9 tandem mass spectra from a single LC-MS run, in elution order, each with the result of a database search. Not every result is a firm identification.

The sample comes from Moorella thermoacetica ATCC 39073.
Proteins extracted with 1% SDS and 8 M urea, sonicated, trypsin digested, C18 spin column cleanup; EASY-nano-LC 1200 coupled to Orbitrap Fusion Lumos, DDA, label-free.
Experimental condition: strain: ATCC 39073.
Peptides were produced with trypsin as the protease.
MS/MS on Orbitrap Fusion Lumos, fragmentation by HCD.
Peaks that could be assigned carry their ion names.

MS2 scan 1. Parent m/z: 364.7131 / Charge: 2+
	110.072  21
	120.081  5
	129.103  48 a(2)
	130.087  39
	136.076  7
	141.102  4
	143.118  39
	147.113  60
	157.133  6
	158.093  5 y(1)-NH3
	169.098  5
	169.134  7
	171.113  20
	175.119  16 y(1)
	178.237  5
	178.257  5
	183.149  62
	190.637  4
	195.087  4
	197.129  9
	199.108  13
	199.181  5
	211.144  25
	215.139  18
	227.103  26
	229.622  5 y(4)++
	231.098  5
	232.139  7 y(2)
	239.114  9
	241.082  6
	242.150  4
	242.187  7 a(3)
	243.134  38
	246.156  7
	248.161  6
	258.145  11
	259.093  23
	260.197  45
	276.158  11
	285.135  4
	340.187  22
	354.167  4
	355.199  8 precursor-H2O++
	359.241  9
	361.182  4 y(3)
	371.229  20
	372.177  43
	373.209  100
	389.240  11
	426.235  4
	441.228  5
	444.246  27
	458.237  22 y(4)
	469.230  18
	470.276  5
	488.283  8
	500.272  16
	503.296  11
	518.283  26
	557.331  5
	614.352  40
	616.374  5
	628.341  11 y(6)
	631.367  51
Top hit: VGLPEGR via the M+1 peak (70%); VGIDPAR via the M+1 peak (10%)
More than one peptide fits the precursor and some of the fragments.
Neutral mass: 727.412 Da (M+1 peak)

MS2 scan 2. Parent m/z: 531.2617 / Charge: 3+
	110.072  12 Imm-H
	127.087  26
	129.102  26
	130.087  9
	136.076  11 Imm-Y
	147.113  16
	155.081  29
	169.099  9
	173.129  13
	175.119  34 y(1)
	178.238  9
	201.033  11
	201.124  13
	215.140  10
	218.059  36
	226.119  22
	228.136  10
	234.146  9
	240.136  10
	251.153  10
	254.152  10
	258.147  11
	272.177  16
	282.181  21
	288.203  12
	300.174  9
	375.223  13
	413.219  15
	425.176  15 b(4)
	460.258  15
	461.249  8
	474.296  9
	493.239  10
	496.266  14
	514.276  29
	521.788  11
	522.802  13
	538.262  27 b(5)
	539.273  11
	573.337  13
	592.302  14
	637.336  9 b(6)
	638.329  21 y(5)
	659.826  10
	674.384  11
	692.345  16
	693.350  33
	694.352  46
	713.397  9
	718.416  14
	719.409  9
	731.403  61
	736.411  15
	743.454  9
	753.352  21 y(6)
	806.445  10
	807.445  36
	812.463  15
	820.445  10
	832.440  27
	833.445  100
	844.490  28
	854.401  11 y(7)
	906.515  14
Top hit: HSEAIVTTN(deam)YQTAR (85%)
Elemental formula: C67H106N20O25
Precursor error: -0.3 ppm
Neutral mass: 1590.763 Da

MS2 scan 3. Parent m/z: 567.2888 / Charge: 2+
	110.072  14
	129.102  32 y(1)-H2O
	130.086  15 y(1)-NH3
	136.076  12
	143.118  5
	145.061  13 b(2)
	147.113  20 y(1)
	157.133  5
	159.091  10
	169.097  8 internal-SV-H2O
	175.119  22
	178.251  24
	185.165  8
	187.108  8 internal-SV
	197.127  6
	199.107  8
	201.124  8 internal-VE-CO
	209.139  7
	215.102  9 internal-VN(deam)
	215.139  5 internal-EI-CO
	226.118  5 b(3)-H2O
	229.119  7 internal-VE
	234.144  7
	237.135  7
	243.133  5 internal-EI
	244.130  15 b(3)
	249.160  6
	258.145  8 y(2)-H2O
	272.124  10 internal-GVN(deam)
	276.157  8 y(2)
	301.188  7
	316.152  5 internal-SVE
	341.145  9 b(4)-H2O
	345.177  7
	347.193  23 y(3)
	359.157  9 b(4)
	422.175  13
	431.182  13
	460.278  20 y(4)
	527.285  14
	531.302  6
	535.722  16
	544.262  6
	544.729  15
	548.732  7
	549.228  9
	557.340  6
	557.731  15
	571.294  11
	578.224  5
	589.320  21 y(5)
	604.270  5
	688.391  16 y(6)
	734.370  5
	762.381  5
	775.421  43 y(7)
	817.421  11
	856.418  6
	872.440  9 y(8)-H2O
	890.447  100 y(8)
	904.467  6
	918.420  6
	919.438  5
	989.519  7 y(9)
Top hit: SGVN(deam)SVEIAEK (99%)
Elemental formula: C47H80N12O20
Precursor error: +1.6 ppm
Neutral mass: 1132.563 Da

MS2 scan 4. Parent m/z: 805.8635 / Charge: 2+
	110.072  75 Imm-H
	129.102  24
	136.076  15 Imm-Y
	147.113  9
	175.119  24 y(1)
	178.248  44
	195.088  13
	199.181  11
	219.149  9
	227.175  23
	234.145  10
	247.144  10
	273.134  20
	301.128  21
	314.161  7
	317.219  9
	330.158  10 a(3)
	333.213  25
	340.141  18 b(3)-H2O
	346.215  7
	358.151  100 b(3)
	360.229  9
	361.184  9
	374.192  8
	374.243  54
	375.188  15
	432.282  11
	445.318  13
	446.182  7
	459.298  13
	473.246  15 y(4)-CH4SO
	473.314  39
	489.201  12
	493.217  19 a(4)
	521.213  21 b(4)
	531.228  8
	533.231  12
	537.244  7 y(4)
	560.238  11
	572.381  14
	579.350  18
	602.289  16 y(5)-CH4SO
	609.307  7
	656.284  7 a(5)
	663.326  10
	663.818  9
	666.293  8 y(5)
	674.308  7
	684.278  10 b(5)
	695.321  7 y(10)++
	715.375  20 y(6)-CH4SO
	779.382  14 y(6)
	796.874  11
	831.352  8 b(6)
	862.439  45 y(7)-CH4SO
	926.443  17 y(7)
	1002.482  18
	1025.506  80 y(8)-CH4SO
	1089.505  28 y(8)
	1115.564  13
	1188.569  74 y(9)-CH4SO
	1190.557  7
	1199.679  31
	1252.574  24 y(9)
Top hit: YGHYYFIEM(ox)NTR via the M+1 peak (99%)
Elemental formula: C74H100N18O21S
Neutral mass: 1609.712 Da (M+1 peak)

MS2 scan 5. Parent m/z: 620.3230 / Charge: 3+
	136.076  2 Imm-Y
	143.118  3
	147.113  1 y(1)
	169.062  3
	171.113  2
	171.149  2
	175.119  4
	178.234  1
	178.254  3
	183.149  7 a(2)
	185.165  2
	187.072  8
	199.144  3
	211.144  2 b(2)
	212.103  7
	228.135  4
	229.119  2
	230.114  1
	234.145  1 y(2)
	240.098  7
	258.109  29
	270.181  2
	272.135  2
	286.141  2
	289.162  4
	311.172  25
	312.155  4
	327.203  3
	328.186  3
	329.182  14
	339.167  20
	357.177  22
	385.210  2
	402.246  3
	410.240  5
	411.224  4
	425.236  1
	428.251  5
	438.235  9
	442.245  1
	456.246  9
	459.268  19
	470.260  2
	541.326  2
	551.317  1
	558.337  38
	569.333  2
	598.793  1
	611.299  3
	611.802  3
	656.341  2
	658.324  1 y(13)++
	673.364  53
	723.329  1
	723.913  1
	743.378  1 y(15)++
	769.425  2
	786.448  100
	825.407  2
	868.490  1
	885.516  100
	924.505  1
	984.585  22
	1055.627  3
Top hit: PIYGINGSGMHANLSLSK (35%)
Neutral mass: 1857.947 Da

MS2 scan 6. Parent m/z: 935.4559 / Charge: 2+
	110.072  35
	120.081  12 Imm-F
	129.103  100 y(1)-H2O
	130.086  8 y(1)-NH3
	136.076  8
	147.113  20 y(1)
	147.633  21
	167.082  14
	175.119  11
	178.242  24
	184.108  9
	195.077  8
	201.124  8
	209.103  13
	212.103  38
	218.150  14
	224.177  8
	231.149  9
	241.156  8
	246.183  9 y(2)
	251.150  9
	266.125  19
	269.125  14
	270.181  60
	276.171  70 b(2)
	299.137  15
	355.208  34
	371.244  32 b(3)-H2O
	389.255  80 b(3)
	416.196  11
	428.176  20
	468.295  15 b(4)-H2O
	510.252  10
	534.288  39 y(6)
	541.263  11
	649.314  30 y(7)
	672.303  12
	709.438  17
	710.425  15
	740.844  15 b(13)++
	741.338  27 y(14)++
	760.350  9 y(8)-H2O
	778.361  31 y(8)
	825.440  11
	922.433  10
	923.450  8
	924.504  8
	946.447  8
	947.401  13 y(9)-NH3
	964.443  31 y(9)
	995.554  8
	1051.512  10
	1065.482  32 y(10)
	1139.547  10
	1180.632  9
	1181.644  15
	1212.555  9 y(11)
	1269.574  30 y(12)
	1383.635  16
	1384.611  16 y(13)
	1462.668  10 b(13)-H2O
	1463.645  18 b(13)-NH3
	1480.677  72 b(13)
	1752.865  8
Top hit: FKLPN(deam)GFTWEDGSGSVK (50%); FKLPNGFTWEDGSGSVK via the M+1 peak (50%)
Deamidation and a 13C precursor both add about 1 Da.
Protein: Copper amine oxidase-like protein (Moth_2343, Q2RG10)
Neutral mass: 1868.897 Da

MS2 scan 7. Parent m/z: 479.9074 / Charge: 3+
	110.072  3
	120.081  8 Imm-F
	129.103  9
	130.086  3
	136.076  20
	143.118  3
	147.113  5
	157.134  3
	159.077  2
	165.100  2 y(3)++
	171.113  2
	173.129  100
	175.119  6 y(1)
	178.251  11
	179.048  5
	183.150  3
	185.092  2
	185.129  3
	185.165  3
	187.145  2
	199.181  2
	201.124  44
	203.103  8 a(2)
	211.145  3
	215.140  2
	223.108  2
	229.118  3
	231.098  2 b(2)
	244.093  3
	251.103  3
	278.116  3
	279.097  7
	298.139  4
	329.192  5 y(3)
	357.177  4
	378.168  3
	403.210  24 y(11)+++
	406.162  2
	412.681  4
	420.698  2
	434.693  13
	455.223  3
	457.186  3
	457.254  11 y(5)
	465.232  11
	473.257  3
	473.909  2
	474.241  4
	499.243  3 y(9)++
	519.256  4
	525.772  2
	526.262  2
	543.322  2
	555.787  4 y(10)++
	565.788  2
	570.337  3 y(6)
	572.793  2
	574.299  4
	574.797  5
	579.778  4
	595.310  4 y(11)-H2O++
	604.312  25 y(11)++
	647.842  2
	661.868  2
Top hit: TEPLLFELGAPGR and a calcium ion in place of two protons (+37.947 Da), position not fixed by the fragments (90%)
Protein: Probable glycine dehydrogenase (decarboxylating) subunit 2 (gcvPB, Q2RH49)
Neutral mass: 1436.700 Da

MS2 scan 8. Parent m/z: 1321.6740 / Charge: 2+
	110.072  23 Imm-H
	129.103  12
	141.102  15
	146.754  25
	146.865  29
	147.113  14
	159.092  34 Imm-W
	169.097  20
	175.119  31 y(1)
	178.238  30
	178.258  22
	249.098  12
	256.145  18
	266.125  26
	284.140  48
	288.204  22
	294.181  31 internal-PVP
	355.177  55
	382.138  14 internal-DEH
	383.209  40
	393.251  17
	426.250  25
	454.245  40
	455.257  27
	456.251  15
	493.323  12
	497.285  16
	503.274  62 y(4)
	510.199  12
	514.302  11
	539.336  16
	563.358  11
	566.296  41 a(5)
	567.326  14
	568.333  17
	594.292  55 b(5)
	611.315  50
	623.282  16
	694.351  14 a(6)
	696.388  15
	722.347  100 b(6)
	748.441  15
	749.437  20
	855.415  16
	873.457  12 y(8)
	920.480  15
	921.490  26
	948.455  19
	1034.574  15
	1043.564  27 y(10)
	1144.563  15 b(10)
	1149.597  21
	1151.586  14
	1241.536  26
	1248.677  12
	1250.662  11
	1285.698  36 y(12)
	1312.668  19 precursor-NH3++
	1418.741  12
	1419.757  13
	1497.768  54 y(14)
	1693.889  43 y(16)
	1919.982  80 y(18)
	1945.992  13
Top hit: VLDEHQPEPVPDLEGILAADAWAR via the M+1 peak (90%)
Elemental formula: C118H181N31O38
Neutral mass: 2641.333 Da (M+1 peak)

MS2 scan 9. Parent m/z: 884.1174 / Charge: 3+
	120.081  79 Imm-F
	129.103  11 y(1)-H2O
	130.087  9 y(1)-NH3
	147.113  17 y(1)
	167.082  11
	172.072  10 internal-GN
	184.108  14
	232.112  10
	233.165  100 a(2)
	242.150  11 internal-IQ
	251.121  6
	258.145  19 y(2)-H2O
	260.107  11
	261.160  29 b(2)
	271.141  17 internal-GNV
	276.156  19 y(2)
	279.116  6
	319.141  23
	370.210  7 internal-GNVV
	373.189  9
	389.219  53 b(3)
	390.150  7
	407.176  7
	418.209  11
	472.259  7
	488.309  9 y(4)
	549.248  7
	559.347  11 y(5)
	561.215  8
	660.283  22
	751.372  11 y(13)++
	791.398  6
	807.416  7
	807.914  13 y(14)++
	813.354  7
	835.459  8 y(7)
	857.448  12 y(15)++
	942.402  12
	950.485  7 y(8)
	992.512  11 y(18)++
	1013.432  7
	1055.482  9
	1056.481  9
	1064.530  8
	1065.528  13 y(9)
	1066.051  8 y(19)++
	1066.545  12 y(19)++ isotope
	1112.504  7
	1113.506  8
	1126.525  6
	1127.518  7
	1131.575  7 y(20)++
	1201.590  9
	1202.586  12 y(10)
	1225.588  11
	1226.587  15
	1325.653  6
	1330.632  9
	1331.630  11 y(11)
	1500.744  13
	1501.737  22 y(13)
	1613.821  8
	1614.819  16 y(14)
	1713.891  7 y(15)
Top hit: FIQMFGNVVLGIEHN(deam)DFEAVLEK (98%)
Elemental formula: C122H184N28O36S
Precursor error: +5.8 ppm
Neutral mass: 2649.330 Da